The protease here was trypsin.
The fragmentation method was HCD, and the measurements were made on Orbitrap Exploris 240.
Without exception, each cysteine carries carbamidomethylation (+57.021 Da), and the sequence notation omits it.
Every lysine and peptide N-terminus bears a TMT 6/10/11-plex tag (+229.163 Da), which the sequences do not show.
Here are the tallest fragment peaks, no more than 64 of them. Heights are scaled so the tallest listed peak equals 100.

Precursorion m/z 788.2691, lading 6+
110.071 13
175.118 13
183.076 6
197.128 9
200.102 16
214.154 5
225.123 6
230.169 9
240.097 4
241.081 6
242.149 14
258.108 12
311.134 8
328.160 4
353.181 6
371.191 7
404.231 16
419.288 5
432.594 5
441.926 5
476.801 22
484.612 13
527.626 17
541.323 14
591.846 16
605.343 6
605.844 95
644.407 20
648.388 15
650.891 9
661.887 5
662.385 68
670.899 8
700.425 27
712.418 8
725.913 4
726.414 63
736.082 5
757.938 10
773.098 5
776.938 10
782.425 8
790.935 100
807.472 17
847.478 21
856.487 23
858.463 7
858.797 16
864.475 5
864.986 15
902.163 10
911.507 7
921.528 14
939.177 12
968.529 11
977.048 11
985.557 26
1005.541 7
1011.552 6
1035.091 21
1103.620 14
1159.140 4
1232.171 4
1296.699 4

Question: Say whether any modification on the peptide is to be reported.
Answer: No.

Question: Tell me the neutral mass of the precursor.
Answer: In daltons, 4723.571, from (m/z − 1.00728) × 6.

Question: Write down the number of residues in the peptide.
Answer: The peptide is 35 residues long.

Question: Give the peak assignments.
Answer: 110.07 -> immonium H, 175.12 -> y1, 200.10 -> QA internal, 214.15 -> IQ-CO internal, 230.17 -> whole tag, 240.10 -> QE-H2O internal, 242.15 -> IQ internal, 258.11 -> QE internal, 328.16 -> QAQ internal, 353.18 -> EIQ-H2O internal, 371.19 -> EIQ internal, 404.23 -> b6 3+, 419.29 -> b3 2+, 441.93 -> b7 3+, 476.80 -> b4 2+, 484.61 -> b8 3+, 527.63 -> b9 3+, 541.32 -> b5 2+, 605.84 -> b6 2+, 644.41 -> y6, 650.89 -> y10 2+, 662.39 -> b7 2+, 700.43 -> y11 2+, 726.41 -> b8 2+, 736.08 -> y18 3+, 757.94 -> y12 2+, 782.43 -> b9-NH3 2+, 790.94 -> b9 2+, 807.47 -> y13 2+, 847.48 -> b10 2+, 856.49 -> y8, 864.48 -> y21 3+, 864.99 -> y14 2+, 902.16 -> y22 3+, 911.51 -> b11 2+, 921.53 -> y15 2+, 968.53 -> y24 3+, 977.05 -> y16-NH3 2+, 985.56 -> y16 2+, 1035.09 -> y17 2+, 1103.62 -> y18 2+, 1159.14 -> y19-NH3 2+, 1232.17 -> y20 2+

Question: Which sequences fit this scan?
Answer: KLHDEEIQELQAQIQEQHVQIDVDVSKPDLTAALR, probability 0.99

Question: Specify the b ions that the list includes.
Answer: b3, b4, b5, b6, b7, b8, b9, b10 and b11.